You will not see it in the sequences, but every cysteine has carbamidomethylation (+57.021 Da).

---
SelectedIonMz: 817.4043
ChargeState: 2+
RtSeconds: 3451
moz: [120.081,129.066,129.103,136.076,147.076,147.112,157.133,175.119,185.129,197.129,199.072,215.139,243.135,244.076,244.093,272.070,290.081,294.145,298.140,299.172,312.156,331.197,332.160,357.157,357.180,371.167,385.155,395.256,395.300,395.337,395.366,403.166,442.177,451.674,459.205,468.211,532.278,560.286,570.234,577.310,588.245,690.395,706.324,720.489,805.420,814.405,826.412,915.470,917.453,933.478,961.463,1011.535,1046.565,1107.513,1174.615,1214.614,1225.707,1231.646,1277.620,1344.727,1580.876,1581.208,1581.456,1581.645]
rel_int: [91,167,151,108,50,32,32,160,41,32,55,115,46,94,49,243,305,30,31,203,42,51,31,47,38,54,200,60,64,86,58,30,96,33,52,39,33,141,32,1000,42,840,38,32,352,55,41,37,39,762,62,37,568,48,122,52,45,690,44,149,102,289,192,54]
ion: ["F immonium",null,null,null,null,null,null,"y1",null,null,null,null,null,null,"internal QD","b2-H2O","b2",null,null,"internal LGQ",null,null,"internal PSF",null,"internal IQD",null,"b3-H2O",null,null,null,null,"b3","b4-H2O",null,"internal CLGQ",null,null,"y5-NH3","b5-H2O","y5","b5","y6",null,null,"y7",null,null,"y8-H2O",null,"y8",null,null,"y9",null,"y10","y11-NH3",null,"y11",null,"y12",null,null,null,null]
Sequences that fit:
#1 ECLGQIQDIPSFAR, very high, 99%
Modifications: only the fixed ones; Elemental formula: C70H112N20O23S; Theoretical neutral mass: 1632.7930 Da; Precursor error: +0.6 ppm; Explained intensity: 71%; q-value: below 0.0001; Protein match: Nuclear protein localization, putative (C4Q7T4); Observed mass: 1632.794 Da

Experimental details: This one is from Schistosoma mansoni. Peptides were produced with trypsin as the protease.